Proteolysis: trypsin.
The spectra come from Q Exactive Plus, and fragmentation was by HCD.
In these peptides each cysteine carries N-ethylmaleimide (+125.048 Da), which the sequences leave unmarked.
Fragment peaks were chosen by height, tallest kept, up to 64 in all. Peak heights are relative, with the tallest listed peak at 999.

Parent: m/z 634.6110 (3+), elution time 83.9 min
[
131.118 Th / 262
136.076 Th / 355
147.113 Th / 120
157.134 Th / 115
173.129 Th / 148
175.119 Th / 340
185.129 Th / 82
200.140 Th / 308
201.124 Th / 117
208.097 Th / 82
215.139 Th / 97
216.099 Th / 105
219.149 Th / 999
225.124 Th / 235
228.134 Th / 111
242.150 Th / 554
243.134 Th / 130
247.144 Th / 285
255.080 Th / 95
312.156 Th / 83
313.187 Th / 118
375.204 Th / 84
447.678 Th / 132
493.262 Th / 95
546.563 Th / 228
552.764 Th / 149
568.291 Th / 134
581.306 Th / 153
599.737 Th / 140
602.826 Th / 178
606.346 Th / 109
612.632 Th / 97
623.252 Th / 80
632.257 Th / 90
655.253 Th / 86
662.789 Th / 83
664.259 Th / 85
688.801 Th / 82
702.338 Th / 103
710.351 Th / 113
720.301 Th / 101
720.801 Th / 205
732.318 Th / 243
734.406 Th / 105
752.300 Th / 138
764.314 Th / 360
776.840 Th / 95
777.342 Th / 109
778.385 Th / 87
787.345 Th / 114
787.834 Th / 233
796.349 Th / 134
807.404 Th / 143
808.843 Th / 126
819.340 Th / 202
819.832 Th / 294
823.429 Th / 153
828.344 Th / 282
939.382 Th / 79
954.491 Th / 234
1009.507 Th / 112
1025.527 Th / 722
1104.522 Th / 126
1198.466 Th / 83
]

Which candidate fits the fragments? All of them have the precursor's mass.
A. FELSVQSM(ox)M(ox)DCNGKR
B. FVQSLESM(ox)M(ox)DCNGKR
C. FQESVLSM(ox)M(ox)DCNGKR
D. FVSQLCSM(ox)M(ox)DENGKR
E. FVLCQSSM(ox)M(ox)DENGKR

Option: B; peptide: FVQSLESM(ox)M(ox)DCNGKR. How many b and y ions does each candidate match? 4 for A, 10 for B, 4 for C, 5 for D and 3 for E.

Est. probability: 0.99
Peak identities: y1 = 175.119, a2 = 219.149, b2 = 247.144, b3 = 375.204, y9(2+) = 599.737, y10-64(2+) = 632.257, y10-18(2+) = 655.253, y10(2+) = 664.259, y11-64(2+) = 688.801, y5 = 702.338, y11(2+) = 720.801, y12-64(2+) = 732.318, y12(2+) = 764.314, y13-64(2+) = 796.349, y13-18(2+) = 819.340, y13-17(2+) = 819.832, y13(2+) = 828.344, y9 = 1198.466